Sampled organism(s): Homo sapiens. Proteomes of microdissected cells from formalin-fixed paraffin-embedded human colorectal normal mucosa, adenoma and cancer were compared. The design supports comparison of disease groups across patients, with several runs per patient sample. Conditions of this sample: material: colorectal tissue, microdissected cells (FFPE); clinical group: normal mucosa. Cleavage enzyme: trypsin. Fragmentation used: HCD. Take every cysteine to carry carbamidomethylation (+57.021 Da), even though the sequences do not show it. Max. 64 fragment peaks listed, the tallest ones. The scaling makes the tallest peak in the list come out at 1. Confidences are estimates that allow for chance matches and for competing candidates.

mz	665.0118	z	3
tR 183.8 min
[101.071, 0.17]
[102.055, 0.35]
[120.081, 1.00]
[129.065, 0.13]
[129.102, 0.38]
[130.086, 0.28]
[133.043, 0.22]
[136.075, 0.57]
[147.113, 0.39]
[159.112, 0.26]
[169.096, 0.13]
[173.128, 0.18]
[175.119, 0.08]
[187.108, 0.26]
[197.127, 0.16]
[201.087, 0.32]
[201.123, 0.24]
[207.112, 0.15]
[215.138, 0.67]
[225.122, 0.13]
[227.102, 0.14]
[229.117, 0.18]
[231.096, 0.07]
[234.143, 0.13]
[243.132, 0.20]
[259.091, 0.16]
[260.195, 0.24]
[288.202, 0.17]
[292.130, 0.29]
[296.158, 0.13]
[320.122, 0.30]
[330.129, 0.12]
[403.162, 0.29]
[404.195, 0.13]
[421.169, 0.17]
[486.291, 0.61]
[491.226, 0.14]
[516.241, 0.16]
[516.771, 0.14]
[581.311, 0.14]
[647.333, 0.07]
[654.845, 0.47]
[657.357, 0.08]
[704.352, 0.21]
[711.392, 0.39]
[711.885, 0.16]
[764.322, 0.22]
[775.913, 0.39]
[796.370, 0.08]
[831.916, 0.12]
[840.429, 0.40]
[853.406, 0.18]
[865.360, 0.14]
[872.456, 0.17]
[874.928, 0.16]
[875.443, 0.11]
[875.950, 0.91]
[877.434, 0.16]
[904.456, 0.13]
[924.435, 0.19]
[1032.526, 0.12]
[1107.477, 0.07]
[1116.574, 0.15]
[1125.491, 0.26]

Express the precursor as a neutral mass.
Evaluating 3 × (m/z − 1.00728) gives 1992.014 Da.

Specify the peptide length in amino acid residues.
Its length is 17 residues.

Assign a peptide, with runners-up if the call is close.
EIAEELFTRSLAESELR (prob. 99%)

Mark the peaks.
{"175.119": "y1+", "288.202": "y2+", "704.352": "y6+", "904.456": "y8+", "581.311": "y10++", "654.845": "y11++", "711.392": "y12++", "775.913": "y13++", "840.429": "y14++", "875.950": "y15++", "243.132": "b2+", "853.406": "b15++", "831.916": "y14-NH3++", "225.122": "b2-H2O+", "296.158": "b3-H2O+", "102.055": "a1+", "215.138": "a2+", "330.129": "int. AEE", "120.081": "immonium F"}

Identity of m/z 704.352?
At m/z 704.352 the ion is y6+, which denotes the last 6 residues (AESELR), charge 1+.

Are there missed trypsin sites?
It contains 1, located after R9.

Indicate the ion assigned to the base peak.
Assignment for m/z 120.081: immonium F, i.e. the immonium ion of phenylalanine.

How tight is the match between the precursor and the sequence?
The calculated m/z equals 665.0127; accordingly, the error equals -1.4 ppm.